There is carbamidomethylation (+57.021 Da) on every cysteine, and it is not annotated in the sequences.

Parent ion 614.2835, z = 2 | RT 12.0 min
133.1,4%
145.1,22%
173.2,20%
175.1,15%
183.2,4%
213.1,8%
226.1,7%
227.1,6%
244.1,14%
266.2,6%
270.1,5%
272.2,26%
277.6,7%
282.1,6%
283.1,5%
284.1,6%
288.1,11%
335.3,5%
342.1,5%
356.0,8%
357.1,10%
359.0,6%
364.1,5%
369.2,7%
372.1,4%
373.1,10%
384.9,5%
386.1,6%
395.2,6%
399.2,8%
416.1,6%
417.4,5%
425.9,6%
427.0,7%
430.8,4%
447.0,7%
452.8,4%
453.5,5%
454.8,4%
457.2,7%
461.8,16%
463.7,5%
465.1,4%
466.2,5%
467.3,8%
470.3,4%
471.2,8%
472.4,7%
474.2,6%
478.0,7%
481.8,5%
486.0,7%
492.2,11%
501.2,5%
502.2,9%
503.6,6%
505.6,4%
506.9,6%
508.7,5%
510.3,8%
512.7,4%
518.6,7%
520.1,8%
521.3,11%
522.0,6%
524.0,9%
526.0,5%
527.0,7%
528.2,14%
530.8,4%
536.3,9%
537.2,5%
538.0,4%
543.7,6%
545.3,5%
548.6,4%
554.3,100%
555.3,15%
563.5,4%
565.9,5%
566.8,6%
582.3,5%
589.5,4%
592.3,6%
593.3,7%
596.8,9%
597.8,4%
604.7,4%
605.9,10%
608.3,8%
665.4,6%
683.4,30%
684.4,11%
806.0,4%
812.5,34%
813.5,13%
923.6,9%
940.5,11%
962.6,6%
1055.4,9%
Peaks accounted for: a2 at 145.1 | b2 at 173.2 | y1 at 175.1 | b3-H2O at 270.1 | y2 at 272.2 | b3 at 288.1 | b4-NH3 at 399.2 | b4 at 416.1 | y4 at 457.2 | y8-H2O++ at 461.8 | b5-NH3 or y9++ at 528.2 | y5-H2O at 536.3 | b5 at 545.3 | y5 at 554.3 | y5 isotope at 555.3 | y6-H2O at 665.4 | y6 at 683.4 | y6 isotope at 684.4 | y7 at 812.5 | y7 isotope at 813.5 | y8 at 940.5 | y9 at 1055.4
Leading candidate: TADQEEPANPR (0.99)
PTMs: none
Error: -0.2 ppm
Intensity explained: 45%
Bond coverage: 8 of 10
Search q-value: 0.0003
Protein's organism: Methylorubrum extorquens
Order taken from the database: T1-A2, A8-N9

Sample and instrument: Sample from Methylorubrum extorquens PA1. Sample conditions: strain: PA1; material: bacterial cells. The protease used was trypsin. Spectra were acquired by HCD fragmentation; the instrument was Orbitrap Fusion. Fragment tolerance: 0.5 m/z.